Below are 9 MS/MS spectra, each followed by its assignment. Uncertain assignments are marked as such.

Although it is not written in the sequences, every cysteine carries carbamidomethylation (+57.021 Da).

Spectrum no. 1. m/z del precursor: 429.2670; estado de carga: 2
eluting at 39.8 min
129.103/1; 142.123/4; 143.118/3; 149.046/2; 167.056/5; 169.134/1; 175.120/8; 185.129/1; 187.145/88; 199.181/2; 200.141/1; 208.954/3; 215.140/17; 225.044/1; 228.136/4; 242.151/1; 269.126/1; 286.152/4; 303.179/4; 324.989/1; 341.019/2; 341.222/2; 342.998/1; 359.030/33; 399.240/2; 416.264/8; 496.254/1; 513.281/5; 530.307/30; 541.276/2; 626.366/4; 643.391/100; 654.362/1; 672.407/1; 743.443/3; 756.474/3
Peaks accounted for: 175.12 = y1, 187.15 = a2, 200.14 = int. IN-CO, 215.14 = b2, 228.14 = int. IN, 242.15 = int. LQ, 286.15 = y2-NH3, 303.18 = y2, 341.22 = int. IIN, 399.24 = y3-NH3, 416.26 = y3, 513.28 = y4-NH3, 530.31 = y4, 626.37 = y5-NH3, 643.39 = y5, 756.47 = y6
Best hit: TIINLQR
Match probability: 99%
Other candidates: none
Mods: none
Matched intensity: 80%
Backbone bonds with an ion: 6 of 6

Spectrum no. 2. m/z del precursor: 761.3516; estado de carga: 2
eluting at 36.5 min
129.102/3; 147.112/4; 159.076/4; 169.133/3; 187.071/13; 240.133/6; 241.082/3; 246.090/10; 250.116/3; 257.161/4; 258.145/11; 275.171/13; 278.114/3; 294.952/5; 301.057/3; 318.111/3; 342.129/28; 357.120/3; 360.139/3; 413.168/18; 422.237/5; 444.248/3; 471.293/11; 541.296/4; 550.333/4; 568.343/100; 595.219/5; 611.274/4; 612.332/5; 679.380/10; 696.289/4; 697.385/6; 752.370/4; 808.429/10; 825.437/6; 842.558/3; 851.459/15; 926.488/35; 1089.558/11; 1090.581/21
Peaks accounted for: 129.10 = y1-H2O, 147.11 = y1, 159.08 = a2, 187.07 = b2, 246.09 = int. MN, 250.12 = int. NY-CO, 257.16 = y2-H2O, 258.15 = y2-NH3, 275.17 = y2, 278.11 = int. NY, 318.11 = b3, 422.24 = int. PPVQ, 471.29 = y4, 568.34 = y5, 595.22 = b5, 679.38 = y6-H2O, 697.39 = y6, 825.44 = y7, 926.49 = y8, 1089.56 = y9
Best hit: GEMNYTQEPPVQK picked at isotope +1
Match probability: 80%
Other candidates: GEMN[+0.9840]YTQEPPVQK - 10%
The 1 Da shift has two readings: isotope or deamidation.

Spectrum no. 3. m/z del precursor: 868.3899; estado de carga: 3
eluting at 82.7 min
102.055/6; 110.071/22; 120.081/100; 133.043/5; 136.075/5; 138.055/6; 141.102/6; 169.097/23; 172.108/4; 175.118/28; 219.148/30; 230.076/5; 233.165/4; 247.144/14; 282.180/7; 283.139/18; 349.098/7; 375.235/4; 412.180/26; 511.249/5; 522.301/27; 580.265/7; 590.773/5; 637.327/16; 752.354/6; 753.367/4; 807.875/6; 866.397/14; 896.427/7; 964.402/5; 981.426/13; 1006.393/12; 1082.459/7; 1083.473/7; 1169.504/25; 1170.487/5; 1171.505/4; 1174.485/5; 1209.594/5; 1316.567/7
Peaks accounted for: 102.06 = immonium E, 120.08 = immonium F, 133.04 = immonium C(cam), 141.10 = int. PA-CO, 169.10 = int. PA, 175.12 = y1, 219.15 = a2, 230.08 = int. DN, 247.14 = b2, 282.18 = int. PAL, 283.14 = int. PGQ, 349.10 = int. MGC, 375.24 = y3, 412.18 = int. PGQE, 522.30 = y4, 637.33 = y5, 752.35 = y6, 866.40 = y7, 964.40 = y8-NH3, 981.43 = y8, 1006.39 = b9, 1082.46 = y9, 1169.50 = y10, 1170.49 = y21-NH3^2+, 1174.49 = b11, 1316.57 = y11
Best hit: VFMGCPGQEPALFSTDNDDFTVR
Match probability: 99%
Other candidates: none
Mods: only the fixed ones
Matched intensity: 82%
Backbone bonds with an ion: 13 of 22

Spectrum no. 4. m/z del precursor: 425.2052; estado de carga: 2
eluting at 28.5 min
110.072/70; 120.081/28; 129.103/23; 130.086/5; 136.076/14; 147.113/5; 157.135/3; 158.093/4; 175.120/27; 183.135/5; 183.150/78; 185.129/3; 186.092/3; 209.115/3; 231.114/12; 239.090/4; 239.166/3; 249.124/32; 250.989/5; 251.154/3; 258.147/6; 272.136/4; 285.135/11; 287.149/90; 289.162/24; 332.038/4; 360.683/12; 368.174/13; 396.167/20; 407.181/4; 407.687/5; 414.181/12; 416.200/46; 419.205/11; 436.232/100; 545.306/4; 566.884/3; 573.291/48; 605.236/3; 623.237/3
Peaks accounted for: 110.07 = immonium H, 120.08 = immonium F, 158.09 = y1-NH3, 175.12 = y1, 249.12 = a2, 272.14 = y2-NH3, 285.14 = int. FH, 287.15 = y4^2+, 289.16 = y2, 360.68 = y5^2+, 396.17 = b3-H2O, 414.18 = b3, 416.20 = precursor-H2O^2+, 419.21 = y3-NH3, 436.23 = y3, 573.29 = y4
Best hit: EFHFNR
Match probability: 99%
Other candidates: none
Mods: none
Matched intensity: 72%
Backbone bonds with an ion: 5 of 5

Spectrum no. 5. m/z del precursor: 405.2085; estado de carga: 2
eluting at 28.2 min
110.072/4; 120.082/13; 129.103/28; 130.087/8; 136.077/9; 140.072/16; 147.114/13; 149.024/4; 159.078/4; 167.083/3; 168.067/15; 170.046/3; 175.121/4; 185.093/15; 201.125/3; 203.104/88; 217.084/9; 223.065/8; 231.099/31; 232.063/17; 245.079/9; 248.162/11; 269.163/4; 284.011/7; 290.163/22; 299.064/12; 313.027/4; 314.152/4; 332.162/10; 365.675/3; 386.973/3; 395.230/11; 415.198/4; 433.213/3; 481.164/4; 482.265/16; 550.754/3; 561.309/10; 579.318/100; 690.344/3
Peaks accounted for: 120.08 = immonium F, 129.10 = y1-H2O, 130.09 = y1-NH3, 147.11 = y1, 167.08 = int. PS-H2O, 185.09 = int. PS, 203.10 = a2, 231.10 = b2, 248.16 = y2, 290.16 = y5^2+, 314.15 = int. PSF-H2O, 332.16 = int. PSF, 395.23 = y3, 433.21 = int. PSFT, 482.27 = y4, 561.31 = y5-H2O, 579.32 = y5, 690.34 = y6-H2O
Best hit: TEPSFTK
Match probability: 99%
Other candidates: none
Mods: none
Matched intensity: 72%
Backbone bonds with an ion: 5 of 6

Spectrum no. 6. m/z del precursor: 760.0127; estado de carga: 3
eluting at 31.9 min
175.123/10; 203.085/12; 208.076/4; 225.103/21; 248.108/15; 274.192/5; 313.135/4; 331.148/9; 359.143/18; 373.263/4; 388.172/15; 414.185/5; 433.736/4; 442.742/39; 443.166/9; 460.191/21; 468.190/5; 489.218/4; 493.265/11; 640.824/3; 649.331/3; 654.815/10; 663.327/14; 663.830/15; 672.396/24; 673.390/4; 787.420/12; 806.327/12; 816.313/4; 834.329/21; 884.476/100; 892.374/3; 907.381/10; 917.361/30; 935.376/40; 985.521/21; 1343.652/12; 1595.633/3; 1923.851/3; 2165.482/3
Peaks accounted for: 175.12 = y1, 225.10 = b2, 274.19 = y2, 373.26 = y3, 388.17 = b3, 433.74 = y8-H2O^2+, 442.74 = y8^2+, 489.22 = b4, 493.27 = y9^2+, 672.40 = y6, 787.42 = y7, 884.48 = y8, 985.52 = y9
Best hit: SHYTCEVTWQ[+0.9840]TPDGNQVVR
Match probability: 55%
Other candidates: SHYTCEVTWQTPDGNQVVR picked at isotope +1 - 30%
The 1 Da shift has two readings: isotope or deamidation.

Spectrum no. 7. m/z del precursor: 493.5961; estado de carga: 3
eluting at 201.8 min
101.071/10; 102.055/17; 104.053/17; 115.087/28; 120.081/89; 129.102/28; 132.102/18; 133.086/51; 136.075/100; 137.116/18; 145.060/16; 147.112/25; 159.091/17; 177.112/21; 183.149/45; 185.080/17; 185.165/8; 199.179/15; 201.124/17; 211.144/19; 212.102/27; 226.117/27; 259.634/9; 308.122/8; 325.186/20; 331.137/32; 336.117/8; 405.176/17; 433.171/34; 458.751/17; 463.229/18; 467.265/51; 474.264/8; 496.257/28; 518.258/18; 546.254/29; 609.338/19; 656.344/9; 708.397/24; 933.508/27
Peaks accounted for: 101.07 = immonium Q, 129.10 = y1-H2O, 136.08 = immonium Y, 145.06 = a2, 147.11 = y1, 159.09 = immonium W, 183.15 = int. PI-CO, 211.14 = int. PI, 226.12 = int. PQ, 308.12 = a3, 325.19 = int. PQV, 336.12 = b3, 405.18 = a4, 433.17 = b4, 458.75 = y7-NH3^2+, 463.23 = int. IWY, 467.27 = y7^2+, 496.26 = y3, 518.26 = a5, 546.25 = b5, 609.34 = y4, 708.40 = y5, 933.51 = y7
Best hit: N[+0.9840]GYPIPQVIWYK
Match probability: 99%
Other candidates: none
Mods: deamidation on N1
Matched intensity: 60%
Backbone bonds with an ion: 7 of 11

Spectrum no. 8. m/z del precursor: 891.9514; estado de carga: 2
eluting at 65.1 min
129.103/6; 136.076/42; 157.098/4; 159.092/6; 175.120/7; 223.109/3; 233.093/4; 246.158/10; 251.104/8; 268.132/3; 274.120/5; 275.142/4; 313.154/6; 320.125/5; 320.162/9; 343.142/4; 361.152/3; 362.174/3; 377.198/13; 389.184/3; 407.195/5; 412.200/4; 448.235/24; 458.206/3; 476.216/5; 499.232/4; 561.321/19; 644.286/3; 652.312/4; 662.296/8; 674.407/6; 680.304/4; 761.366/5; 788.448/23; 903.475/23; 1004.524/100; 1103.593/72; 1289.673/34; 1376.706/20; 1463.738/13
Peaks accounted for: 129.10 = a2, 136.08 = immonium Y, 157.10 = b2, 159.09 = immonium W, 175.12 = y1, 223.11 = int. YS-CO, 233.09 = int. YS-H2O, 246.16 = y2, 251.10 = int. YS, 274.12 = int. SW, 320.16 = b3, 343.14 = int. SSW-H2O, 361.15 = int. SSW, 377.20 = y3, 389.18 = b4-H2O, 407.20 = b4, 448.24 = y4, 476.22 = b5-H2O, 561.32 = y5, 652.31 = a6, 662.30 = b6-H2O, 674.41 = y6, 680.30 = b6, 761.37 = b7-H2O, 788.45 = y7, 903.48 = y8, 1004.52 = y9, 1103.59 = y10, 1289.67 = y11, 1376.71 = y12, 1463.74 = y13
Best hit: GVYSSWVTDNILAMAR
Match probability: 99%
Other candidates: none
Mods: none
Matched intensity: 93%
Backbone bonds with an ion: 14 of 15

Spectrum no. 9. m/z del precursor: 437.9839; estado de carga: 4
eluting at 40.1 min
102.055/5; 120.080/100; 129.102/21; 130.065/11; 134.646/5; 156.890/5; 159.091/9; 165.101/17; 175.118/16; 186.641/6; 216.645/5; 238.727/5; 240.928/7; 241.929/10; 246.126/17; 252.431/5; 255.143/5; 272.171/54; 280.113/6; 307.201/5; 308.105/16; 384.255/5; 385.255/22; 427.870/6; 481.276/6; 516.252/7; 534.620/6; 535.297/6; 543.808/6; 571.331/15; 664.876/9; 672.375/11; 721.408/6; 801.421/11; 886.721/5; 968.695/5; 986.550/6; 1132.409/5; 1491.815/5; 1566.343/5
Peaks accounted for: 102.06 = immonium E, 120.08 = immonium F, 159.09 = immonium W, 175.12 = y1, 255.14 = y2-NH3, 272.17 = y2, 280.11 = a2, 308.11 = b2, 385.26 = y3, 481.28 = y12^3+, 534.62 = y13^3+, 571.33 = y4, 664.88 = y11^2+, 672.38 = y5, 721.41 = y12^2+, 801.42 = y6, 986.55 = y8
Best hit: FCIDKVGKETWLPR
Match probability: 98%
Other candidates: none
Mods: only the fixed ones
Matched intensity: 64%
Backbone bonds with an ion: 10 of 13

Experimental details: Sample origin: Homo sapiens. Peptides were generated by digestion with trypsin. Fragmentation mode: HCD.